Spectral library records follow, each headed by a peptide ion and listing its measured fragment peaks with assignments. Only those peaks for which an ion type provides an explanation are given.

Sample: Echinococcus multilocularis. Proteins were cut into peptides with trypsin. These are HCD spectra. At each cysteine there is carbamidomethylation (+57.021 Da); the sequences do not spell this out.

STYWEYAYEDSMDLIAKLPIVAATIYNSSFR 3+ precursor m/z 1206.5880
293.112: 6 (int(EY))
310.212: 8 (int(PIV))
316.129: 22 (int(WE))
322.153: 13 (int(YW-CO))
334.140: 41 (b3-H2O)
350.150: 23 (int(YW))
352.151: 14 (b3)
381.251: 5 (int(PIVA))
449.133: 5 (int(DSMD))
479.190: 24 (int(YWE))
496.252: 5 (y4)
510.233: 7 (a4)
538.229: 11 (b4)
610.294: 8 (y5)
649.263: 8 (b5-H2O)
667.272: 12 (b5)
773.356: 27 (y6)
830.335: 5 (b6)
886.440: 13 (y7)
901.373: 6 (b7)
987.492: 26 (y8)
1058.525: 25 (y9)
1129.561: 33 (y10)
1228.632: 20 (y11)
1341.718: 6 (y12)
1438.767: 100 (y13)
1551.849: 20 (y14)
1679.935: 8 (y15)
1750.985: 12 (y16)
Estimated confidence: high, 99%

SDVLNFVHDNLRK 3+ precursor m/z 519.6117
110.072: 44 (Imm-H)
120.081: 38 (Imm-F)
129.102: 11 (y1-H2O)
175.072: 54 (a2)
185.165: 26 (int(VL-CO))
187.107: 17 (int(DV-CO))
203.066: 73 (b2)
213.160: 12 (int(VL))
215.103: 10 (int(DV))
228.134: 55 (int(LN))
234.123: 30 (int(NF-CO))
237.135: 9 (int(VH))
262.118: 26 (int(NF))
302.135: 22 (b3)
327.201: 15 (int(VLN))
361.187: 12 (int(NFV))
375.202: 27 (int(LNF))
391.718: 24 (y6++)
441.251: 11 (y7++)
514.783: 14 (y8++)
530.342: 31 (y4)
571.805: 23 (y9++)
628.344: 26 (y10++)
645.367: 40 (y5)
765.402: 10 (y6-NH3)
782.426: 100 (y6)
881.495: 40 (y7)
1142.599: 13 (y9)
Estimated confidence: high, 99%